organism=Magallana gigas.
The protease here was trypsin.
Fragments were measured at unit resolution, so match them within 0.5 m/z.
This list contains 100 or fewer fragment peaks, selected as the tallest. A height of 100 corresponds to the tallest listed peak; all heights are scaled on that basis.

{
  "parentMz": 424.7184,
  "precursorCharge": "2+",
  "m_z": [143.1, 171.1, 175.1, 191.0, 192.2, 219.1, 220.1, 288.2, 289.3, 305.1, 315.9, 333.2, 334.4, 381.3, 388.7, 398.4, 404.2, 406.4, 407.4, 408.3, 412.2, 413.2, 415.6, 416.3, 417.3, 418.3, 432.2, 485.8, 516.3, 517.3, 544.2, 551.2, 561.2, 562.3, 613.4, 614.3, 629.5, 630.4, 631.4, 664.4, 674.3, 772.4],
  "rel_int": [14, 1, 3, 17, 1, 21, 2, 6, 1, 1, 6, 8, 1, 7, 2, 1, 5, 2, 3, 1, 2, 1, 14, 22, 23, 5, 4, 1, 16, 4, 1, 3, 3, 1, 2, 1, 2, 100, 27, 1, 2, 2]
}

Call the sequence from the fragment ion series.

Precursor m/z = 424.7184, charge = 2+, neutral mass = 847.422 Da.

Stepping through the y ions from the C-terminus, beginning from water plus a proton (19.018):
y1 175.1: +156.1 = R
y2 288.2: +113.1 = L/I
y3 417.3: +129.1 = E
y4 516.3: +99.0 = V
y5 630.4: +114.1 = N
What is left from the last y ion to MH+: 218.0 = a gap that fits A + F, or A + M(+15.99), or M + S (order open)

b series (read from the N-terminus; start 1.007, a proton):
b2 219.1: +218.1 = a gap that fits A + F, or A + M(+15.99), or M + S (order open)
b3 333.2: +114.1 = N
b4 432.2: +99.0 = V
b5 561.2: +129.0 = E
b6 674.3: +113.1 = L/I
From: last b ion; to: whole peptide (MH+ - H2O); difference: 156.1 = R

Sequence with mass gaps: [gap 218.1]NVELR. I and L are not distinguished.

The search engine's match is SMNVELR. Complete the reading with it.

218.1 = SM (calculated 218.073)
Whole peptide: calculated 847.422 Da, measured 847.422.

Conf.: 99%
Peak identities: 175.1 y1, 191.0 a2, 219.1 b2, 288.2 y2, 315.9 y5^2, 333.2 b3, 381.3 y6^2, 404.2 a4, 415.6 p-H2O^2, 417.3 y3, 418.3 y3 13C, 432.2 b4, 516.3 y4, 517.3 y4 13C, 561.2 b5, 562.3 b5 13C, 630.4 y5, 631.4 y5 13C, 674.3 b6